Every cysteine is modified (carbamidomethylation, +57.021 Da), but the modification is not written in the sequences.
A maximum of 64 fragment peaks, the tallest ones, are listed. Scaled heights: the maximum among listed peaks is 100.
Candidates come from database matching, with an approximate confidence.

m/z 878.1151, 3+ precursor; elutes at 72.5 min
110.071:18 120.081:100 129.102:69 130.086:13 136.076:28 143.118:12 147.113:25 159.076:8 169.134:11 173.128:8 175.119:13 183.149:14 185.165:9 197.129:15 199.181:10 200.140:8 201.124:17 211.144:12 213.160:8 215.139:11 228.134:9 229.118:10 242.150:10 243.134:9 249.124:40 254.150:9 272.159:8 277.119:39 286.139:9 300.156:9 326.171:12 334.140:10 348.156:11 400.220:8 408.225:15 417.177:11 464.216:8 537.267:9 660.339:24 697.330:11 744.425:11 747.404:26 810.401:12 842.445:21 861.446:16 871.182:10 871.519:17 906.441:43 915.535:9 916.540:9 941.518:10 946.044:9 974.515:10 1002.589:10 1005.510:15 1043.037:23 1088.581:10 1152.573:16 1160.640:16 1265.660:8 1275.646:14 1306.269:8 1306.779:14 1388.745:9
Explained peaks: 120.08 is Imm-F; 129.10 is y1-H2O; 249.12 is a2; 277.12 is b2; 136.08 is Imm-Y; 747.40 is y7; 147.11 is y1; 1043.04 is y19++; 110.07 is Imm-H; 861.45 is y8; 408.23 is y4; 130.09 is y1-NH3; 348.16 is b3; 697.33 is internal-PLYGHE; 417.18 is b4-H2O; 254.15 is internal-ASL-H2O; 537.27 is y5; 1388.75 is y13; 300.16 is internal-LEG; 272.16 is internal-ASL
Best match: FEASLPLYGHEISAE[+14.0157]INPLEGGFK 0.40

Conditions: Cleavage enzyme: trypsin. Fragmentation by HCD; spectra measured on Orbitrap Exploris 480.